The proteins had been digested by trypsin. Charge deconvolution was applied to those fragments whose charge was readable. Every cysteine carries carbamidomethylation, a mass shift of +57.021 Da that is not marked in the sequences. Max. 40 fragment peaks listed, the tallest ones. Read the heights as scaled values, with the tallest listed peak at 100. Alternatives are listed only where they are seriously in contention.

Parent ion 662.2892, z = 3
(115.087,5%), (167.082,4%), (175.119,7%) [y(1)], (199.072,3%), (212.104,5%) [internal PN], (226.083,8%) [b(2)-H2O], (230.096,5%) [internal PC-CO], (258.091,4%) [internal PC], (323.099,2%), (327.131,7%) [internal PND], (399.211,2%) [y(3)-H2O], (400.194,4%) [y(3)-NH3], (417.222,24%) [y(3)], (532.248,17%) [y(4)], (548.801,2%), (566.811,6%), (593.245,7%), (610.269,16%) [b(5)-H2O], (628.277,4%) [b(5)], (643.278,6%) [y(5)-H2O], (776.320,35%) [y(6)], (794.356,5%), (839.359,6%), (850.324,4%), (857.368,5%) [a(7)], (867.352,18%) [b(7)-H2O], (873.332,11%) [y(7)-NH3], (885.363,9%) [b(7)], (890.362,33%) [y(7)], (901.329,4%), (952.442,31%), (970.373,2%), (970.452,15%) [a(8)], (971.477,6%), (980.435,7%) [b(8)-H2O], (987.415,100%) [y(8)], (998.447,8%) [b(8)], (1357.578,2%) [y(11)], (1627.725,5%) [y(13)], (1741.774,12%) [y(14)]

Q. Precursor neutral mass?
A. 1983.846 Da, which is the difference m/z − 1.00728 multiplied by 3.

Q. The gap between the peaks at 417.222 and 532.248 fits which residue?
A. The gap equals 115.026 and corresponds to aspartate (D), which has a residue mass of 115.027.

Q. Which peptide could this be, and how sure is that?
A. ENNNRPCLPNDEDQNR - secure

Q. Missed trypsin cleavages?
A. Zero.

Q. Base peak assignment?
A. The ion at m/z 987.415 is y(8), corresponding to the last 8 residues (PNDEDQNR), charge 1+.

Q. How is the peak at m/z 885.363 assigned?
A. m/z 885.363 is due to b(7), that is, the first 7 residues (ENNNRPC), charge 1+.

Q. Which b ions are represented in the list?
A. b5, b7 and b8.